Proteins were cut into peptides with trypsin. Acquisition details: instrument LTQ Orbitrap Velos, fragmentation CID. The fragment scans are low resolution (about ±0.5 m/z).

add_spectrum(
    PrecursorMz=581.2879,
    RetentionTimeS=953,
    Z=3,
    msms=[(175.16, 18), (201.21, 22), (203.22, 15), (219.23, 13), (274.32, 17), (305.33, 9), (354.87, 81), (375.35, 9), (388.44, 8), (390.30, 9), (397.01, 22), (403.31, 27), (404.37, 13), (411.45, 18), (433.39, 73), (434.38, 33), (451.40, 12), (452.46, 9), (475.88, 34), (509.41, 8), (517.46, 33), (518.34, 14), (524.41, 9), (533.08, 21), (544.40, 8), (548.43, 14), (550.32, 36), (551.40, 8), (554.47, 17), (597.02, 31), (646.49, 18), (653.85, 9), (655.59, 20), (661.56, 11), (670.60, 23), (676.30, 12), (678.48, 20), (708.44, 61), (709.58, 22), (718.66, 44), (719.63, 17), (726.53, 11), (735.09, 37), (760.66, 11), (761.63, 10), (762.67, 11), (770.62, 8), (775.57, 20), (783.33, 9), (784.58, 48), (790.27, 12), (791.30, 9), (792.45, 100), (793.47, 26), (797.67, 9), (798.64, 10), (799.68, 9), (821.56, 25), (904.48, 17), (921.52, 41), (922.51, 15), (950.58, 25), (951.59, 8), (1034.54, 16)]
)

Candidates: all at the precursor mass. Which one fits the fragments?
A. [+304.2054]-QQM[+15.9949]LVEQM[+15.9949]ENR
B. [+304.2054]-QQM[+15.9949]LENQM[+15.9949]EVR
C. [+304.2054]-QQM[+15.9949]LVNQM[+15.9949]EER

Chosen: B ([+304.2054]-QQM[+15.9949]LENQM[+15.9949]EVR).

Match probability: 99%
Fragment annotation:
* 175.16 = y1
* 274.32 = y2
* 354.87 = b3++
* 397.01 = y6++
* 403.31 = y3
* 433.39 = b1
* 475.88 = b5++
* 533.08 = b6++
* 544.40 = b2-NH3
* 550.32 = y4
* 551.40 = y4 13C
* 597.02 = b7++
* 655.59 = y10++
* 661.56 = b8-H2O++
* 670.60 = b8++
* 678.48 = y5
* 708.44 = b3
* 709.58 = b3 13C
* 735.09 = b9++
* 775.57 = b10-H2O++
* 784.58 = b10++
* 792.45 = y6
* 793.47 = y6 13C
* 821.56 = b4
* 904.48 = y7-NH3
* 921.52 = y7
* 922.51 = y7 13C
* 950.58 = b5
* 951.59 = b5 13C
* 1034.54 = y8